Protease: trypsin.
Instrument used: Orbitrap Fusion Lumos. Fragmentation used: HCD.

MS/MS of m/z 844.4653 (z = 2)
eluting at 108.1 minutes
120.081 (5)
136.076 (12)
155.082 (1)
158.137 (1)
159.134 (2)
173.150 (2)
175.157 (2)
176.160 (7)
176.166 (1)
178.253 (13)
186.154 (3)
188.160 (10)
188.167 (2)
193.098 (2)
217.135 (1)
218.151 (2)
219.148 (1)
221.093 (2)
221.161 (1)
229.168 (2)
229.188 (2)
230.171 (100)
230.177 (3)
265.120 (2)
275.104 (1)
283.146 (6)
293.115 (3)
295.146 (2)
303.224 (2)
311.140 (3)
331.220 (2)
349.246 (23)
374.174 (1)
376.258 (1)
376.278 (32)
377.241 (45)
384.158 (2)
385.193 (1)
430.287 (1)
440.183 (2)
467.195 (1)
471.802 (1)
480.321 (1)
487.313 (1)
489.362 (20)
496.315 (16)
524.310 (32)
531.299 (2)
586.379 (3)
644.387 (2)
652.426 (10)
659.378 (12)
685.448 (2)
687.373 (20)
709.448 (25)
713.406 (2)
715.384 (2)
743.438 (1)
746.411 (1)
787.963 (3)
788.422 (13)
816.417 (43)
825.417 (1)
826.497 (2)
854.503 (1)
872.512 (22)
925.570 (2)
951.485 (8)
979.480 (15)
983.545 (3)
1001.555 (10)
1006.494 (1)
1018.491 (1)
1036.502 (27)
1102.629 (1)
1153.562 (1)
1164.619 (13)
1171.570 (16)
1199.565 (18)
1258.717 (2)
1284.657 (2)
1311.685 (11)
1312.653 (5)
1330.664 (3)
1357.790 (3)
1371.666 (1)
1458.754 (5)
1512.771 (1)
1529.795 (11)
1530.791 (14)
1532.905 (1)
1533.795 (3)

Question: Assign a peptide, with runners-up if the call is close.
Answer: {"(tmt)-FFYEYGYLK(tmt)": "almost certain"}

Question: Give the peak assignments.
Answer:
120.081,immonium F
136.076,immonium Y
193.098,internal YG-CO
221.093,internal YG
230.171,intact tag
265.120,internal YE-CO
275.104,internal YE-H2O
283.146,internal FY-CO
293.115,internal YE
311.140,internal FY
349.246,a1
376.278,y1
377.241,b1
384.158,internal YGY
440.183,internal FYE
489.362,y2
496.315,a2
524.310,b2
652.426,y3
659.378,a3
687.373,b3
709.448,y4
788.422,a4
816.417,b4
872.512,y5
951.485,a5
979.480,b5
983.545,y6-H2O
1001.555,y6
1018.491,b6-H2O
1036.502,b6
1164.619,y7
1171.570,a7
1199.565,b7
1284.657,a8
1311.685,y8
1312.653,b8

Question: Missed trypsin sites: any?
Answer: Count: 0.

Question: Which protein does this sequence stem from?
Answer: Queuine tRNA-ribosyltransferase (tgt, B8FQV2), residues 364 to 372.